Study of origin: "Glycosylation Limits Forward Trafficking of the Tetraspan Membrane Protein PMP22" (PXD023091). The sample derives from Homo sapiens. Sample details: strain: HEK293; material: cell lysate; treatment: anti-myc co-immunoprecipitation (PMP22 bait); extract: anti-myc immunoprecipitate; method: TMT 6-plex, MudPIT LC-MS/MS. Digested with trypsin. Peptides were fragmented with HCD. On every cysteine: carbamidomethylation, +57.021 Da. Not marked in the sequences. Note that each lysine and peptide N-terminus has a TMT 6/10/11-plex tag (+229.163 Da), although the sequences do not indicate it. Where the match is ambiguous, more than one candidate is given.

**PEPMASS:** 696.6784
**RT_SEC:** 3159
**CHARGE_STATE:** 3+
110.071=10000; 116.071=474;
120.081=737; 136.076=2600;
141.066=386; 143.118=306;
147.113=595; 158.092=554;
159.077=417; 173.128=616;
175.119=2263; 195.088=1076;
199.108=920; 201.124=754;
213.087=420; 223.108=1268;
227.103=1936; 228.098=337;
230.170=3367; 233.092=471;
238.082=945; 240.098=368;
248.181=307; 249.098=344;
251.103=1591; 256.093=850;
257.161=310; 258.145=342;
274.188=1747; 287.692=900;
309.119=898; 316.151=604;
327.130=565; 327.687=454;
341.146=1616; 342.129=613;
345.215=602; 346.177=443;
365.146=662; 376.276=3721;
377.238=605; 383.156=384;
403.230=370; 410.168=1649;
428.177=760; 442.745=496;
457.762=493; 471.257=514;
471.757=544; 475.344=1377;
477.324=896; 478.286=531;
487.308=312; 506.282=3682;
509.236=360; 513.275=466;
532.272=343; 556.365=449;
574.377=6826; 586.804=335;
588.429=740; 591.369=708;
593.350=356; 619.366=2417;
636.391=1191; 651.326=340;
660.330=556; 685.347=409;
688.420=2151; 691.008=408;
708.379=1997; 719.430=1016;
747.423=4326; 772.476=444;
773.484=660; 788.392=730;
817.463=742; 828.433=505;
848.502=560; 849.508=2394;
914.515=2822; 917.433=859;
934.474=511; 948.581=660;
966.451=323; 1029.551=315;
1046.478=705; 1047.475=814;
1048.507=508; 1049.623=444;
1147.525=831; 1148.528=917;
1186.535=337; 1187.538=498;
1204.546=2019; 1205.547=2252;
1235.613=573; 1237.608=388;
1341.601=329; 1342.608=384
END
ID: FELQHGTEEQQEEVR
Estimated probability: 99%
Mods: only the fixed ones | Chemical formula: C86[13C]4H139N24[15N]O32 | Calculated monoisotopic mass: 2087.0123 Da | Precursor mass error: +0.5 ppm | Matched intensity: 42% | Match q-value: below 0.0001 | From protein: Pre-mRNA-processing factor 6 (PRPF6, O94906) | Protein positions: 884-898 | Organism: Homo sapiens | Order not fixed by the main ion series: none
Peak assignments:
y1	175.119
y2	274.188
y3	403.230
y4	532.272
y5	660.330
y6	788.392
y7	917.433
y8	1046.478
y9	1147.525
y10	1204.546
y11	1341.601
b1	377.238
b2	506.282
b3	619.366
b4	747.423
b5²⁺	442.745
b6²⁺	471.257
y1-NH3	158.092
y2-NH3	257.161
y10-H2O	1186.535
a2	478.286
a3	591.369
a4	719.430
prec-NH3³⁺	691.008
imm(H)	110.071
imm(F)	120.081
whole tag	230.170
b6²⁺ M+1	471.757
y8 M+1	1047.475
y9 M+1	1148.528
y10 M+1	1205.547
y11 M+1	1342.608